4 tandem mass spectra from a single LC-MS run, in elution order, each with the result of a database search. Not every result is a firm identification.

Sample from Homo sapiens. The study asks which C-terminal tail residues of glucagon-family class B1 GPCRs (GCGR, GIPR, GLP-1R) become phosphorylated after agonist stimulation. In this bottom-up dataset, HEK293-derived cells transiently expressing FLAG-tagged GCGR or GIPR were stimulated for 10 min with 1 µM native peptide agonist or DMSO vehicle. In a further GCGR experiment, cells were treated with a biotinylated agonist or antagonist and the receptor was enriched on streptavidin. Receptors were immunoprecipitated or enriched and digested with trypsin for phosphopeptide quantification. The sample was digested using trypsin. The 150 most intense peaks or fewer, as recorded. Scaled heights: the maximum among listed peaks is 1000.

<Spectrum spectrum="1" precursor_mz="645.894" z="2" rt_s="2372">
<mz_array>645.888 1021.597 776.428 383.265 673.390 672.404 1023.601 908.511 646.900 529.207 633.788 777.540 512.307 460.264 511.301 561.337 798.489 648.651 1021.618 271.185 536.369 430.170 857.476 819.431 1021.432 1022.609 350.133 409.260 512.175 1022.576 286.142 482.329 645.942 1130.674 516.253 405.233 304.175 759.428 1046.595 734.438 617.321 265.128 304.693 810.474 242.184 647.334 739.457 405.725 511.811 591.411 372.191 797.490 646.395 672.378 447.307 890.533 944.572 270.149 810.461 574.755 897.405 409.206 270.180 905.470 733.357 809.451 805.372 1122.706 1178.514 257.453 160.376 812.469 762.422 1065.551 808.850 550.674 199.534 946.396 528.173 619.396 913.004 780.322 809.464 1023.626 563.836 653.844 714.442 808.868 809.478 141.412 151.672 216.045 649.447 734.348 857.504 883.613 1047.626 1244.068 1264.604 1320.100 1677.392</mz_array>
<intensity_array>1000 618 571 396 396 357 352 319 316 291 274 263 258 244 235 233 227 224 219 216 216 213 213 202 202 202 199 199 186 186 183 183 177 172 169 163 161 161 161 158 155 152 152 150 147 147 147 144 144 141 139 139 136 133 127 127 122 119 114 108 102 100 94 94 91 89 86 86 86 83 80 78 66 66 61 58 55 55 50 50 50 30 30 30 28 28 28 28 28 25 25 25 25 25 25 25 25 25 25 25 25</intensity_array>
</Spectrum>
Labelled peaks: -
Best candidate: no reliable match

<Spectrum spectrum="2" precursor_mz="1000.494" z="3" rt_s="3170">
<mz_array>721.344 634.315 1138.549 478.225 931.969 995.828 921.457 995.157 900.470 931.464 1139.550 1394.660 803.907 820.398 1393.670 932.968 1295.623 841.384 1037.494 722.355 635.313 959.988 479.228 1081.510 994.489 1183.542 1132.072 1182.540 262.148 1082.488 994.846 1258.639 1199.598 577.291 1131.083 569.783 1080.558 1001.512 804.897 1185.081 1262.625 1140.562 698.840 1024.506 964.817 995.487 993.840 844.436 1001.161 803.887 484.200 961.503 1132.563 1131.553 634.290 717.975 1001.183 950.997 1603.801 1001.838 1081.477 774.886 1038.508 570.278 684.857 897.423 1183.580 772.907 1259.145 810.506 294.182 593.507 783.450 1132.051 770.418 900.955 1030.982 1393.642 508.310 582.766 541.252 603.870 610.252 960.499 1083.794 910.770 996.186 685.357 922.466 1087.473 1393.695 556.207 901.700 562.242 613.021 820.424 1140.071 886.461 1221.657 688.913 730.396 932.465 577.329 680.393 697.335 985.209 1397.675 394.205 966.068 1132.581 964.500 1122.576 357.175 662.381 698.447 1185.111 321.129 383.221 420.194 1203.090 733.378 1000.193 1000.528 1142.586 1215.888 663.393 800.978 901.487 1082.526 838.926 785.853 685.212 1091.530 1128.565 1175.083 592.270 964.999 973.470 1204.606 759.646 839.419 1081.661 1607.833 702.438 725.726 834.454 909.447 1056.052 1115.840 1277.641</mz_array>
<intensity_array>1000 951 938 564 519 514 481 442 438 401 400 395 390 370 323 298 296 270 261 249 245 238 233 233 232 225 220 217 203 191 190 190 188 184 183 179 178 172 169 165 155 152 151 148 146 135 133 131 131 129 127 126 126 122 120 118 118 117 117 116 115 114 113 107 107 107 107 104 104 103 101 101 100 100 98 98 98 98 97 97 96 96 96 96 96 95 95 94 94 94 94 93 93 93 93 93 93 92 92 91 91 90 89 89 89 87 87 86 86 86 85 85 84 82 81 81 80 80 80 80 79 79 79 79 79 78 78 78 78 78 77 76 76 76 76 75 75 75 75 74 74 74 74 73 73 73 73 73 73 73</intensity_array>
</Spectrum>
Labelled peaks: -
Best candidate: no peptide assigned

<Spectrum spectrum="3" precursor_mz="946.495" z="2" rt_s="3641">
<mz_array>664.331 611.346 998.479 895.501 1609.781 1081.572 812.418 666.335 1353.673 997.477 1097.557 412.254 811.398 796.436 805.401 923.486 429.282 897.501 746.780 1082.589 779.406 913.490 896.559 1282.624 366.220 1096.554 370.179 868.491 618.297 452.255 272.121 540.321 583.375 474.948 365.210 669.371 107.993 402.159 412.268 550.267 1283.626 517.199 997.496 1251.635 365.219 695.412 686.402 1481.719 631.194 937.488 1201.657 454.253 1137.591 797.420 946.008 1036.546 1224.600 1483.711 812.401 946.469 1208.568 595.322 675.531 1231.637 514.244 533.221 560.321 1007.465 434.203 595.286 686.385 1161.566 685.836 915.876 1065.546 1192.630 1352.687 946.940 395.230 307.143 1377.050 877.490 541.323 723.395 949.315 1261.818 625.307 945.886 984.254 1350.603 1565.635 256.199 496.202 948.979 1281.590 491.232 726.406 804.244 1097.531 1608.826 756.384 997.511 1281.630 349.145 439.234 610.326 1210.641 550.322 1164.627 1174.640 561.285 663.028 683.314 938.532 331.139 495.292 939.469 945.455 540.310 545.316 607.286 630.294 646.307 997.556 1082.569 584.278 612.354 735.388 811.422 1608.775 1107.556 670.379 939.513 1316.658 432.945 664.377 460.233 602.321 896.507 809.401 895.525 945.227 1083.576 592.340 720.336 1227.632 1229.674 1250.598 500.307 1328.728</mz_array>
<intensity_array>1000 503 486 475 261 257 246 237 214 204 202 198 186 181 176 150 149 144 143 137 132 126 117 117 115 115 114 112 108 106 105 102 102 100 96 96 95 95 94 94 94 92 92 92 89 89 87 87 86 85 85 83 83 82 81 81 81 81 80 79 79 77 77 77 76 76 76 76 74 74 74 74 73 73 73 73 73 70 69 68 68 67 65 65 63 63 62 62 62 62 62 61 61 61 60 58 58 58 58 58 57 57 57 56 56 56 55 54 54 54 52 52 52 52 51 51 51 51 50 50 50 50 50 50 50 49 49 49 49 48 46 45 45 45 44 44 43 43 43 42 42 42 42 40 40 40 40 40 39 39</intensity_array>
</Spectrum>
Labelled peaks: 365.219 y3 +AFK, 452.255 y4 +S, 664.331 y6 +PD, 811.398 y7 +F, 997.477 y8 +W, 1096.554 y9 +V, 1224.600 y10 +Q, 1281.630 y11 +G, 1352.687 y12 +A, 1608.775 y14 +QQ, 412.254 b3 +(+57.02)-IIQ, 540.321 b4 +Q, 611.346 b5 +A, 796.436 b7 +GQ, 895.501 b8 +V, 1081.572 b9 +W, 395.230 b3-NH3, 779.406 b7-NH3, 877.490 b8-H2O, 1210.641 b10-H2O, 256.199 a2, 937.488 prec-H2O++, 561.285 int(QVWF), 541.323 b4 isotope, 612.354 b5 isotope, 812.401 y7 isotope, 896.507 b8 isotope, 1082.569 b9 isotope, 1083.576 b9 2nd isotope
Best candidate: (+57.02)-IIQQAGQVWFPDSAFK
Probability: 75%

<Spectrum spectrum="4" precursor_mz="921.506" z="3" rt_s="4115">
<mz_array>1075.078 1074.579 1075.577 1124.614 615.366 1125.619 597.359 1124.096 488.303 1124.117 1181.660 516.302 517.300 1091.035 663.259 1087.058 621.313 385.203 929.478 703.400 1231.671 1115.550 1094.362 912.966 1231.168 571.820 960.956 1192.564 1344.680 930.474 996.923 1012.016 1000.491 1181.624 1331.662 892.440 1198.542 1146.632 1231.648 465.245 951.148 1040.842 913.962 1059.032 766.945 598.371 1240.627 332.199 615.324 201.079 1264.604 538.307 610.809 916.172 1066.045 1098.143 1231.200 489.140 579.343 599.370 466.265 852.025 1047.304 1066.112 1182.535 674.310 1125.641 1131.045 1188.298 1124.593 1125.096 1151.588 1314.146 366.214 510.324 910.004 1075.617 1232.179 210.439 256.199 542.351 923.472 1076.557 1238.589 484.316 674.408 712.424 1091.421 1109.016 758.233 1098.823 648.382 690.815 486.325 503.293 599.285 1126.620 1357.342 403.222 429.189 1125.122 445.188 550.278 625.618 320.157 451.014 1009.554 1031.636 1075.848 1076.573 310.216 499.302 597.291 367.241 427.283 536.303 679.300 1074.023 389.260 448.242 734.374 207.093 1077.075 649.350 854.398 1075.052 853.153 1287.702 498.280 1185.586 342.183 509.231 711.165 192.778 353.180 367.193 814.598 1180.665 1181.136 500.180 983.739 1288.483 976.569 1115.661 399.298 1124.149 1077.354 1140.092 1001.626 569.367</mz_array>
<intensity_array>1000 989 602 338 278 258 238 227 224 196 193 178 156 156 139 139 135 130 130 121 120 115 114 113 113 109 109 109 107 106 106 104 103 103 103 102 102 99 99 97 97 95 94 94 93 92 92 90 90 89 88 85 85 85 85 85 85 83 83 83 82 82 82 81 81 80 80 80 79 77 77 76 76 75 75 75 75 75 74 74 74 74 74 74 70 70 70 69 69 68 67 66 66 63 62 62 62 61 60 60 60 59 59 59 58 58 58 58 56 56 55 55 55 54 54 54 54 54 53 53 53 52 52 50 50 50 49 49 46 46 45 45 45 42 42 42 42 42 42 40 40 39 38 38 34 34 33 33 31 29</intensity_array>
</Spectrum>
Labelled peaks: 929.478 y8, 465.245 y8++, 1000.491 y9 +A, 912.966 y16++, 1074.579 y19++ +PLL, 1124.117 y20++ +V, 1180.665 y21++ +L, 1231.168 y22++ +T, 1287.702 y23++ +L, 403.222 b4, 516.302 b5 +L, 615.366 b6 +V, 712.424 b7 +P, 1066.112 b20++, 615.324 y11-NH3++, 1066.045 y19-NH3++, 385.203 b4-H2O, 597.359 b6-H2O, 930.474 y8 isotope, 1075.078 y19++ isotope, 1075.577 y19++ 2nd isotope, 1124.614 y20++ isotope, 1125.122 y20++ 2nd isotope, 1231.671 y22++ isotope, 1232.179 y22++ 2nd isotope
Best candidate: STLTLVPLLGVH(+57.02)EVVFAPVTEEQAR
Probability: 30%
Also possible: STLTLVPLLGVHE(+57.02)VVFAPVTEEQAR (5%)
The fragments leave the site open.